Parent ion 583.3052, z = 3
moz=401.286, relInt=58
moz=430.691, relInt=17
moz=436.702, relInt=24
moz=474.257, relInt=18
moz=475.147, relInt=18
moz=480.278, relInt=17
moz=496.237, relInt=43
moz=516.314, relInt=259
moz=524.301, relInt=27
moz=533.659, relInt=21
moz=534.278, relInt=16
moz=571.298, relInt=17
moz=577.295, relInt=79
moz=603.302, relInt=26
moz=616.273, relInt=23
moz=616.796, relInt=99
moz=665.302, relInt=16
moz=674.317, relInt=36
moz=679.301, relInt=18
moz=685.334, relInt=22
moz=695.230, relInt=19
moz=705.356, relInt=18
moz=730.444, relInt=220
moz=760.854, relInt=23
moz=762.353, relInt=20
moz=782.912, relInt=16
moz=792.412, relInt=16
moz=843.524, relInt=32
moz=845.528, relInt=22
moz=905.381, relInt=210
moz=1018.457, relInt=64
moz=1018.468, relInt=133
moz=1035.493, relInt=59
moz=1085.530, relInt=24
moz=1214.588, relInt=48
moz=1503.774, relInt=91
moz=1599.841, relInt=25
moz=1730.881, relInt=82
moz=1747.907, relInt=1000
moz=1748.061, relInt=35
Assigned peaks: 1747.907: precursor+, 516.314: y4+, 730.444: y5+, 905.381: b8+, 1018.468: b9+, 616.796: b10++, 1503.774: y12+, 577.295: precursor-H2O+++, 401.286: y3+, 1214.588: b10-H2O+, 674.317: b11++, 843.524: y6+, 665.302: b11-H2O++, 792.412: y13-NH3++, 534.278: y13+++
Matches: {"FPSHFSSDLK(+86.04)DLLR": "40%"}

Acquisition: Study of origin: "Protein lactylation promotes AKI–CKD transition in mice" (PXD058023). Taxonomy: Mus musculus. The sample: material: kidney. Digestion enzyme: trypsin. Instrument | timsTOF Pro. Note that fragments of known charge are reported as if singly charged.